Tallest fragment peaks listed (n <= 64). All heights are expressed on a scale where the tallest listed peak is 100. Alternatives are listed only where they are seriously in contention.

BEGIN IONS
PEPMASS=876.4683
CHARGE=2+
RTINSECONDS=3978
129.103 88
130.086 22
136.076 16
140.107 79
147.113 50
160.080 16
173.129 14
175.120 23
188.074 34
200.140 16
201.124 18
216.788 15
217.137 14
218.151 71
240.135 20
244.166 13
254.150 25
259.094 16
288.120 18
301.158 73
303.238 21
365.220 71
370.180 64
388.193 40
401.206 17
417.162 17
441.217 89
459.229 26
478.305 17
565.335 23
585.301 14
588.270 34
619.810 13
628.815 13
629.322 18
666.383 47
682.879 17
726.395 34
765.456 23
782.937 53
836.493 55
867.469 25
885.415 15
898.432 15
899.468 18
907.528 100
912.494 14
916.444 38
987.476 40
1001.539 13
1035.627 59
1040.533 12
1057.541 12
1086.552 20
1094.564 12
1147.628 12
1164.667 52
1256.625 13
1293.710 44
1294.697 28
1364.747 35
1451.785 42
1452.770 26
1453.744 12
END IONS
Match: none found
Precursor neutral mass: 1750.922 Da

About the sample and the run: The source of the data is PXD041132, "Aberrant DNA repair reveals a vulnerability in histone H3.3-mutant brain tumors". This one is from Homo sapiens. The proteins underwent trypsin digestion. Measured on Q Exactive HF (HCD).